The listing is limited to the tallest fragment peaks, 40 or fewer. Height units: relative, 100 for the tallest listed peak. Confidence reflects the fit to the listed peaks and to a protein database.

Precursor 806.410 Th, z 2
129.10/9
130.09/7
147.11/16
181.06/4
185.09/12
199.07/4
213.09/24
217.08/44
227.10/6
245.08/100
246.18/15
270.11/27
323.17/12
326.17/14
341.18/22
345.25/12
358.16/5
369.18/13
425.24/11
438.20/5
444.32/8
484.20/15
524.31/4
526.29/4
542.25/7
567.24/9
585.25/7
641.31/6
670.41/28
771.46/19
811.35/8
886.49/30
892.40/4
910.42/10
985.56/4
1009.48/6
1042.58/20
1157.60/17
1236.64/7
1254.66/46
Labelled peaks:
mz,ion
129.10,y(1)-H2O+
130.09,y(1)-NH3+
147.11,y(1)+
185.09,PD-CO internal
213.09,PD internal
217.08,a(2)+
227.10,PE internal
245.08,b(2)+
246.18,y(2)+
270.11,PDG internal
326.17,LPD internal
345.25,y(3)+
358.16,b(3)+
369.18,PDGV internal
425.24,PEVV internal
444.32,y(4)+
484.20,PDGVD internal
524.31,PEVVV internal
585.25,PDGVDT internal
670.41,y(6)+
771.46,y(7)+
886.49,y(8)+
985.56,y(9)+
1042.58,y(10)+
1157.60,y(11)+
1236.64,y(12)-H2O+
1254.66,y(12)+
Likeliest peptide: DELPDGVDTPEVVVK
How sure: 99%
Formula: C70H114N16O27
Calculated monoisotopic mass: 1610.8039 Da
Matched intensity: 84%
Bonds covered: 12 of 14
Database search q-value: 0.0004
Precursor neutral mass: 1610.805 Da

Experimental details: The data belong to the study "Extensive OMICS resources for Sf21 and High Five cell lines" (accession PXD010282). Species in the dataset: Spodoptera frugiperda and Trichoplusia ni. Peptides were produced with trypsin as the protease. Note that fragments of known charge are reported as if singly charged.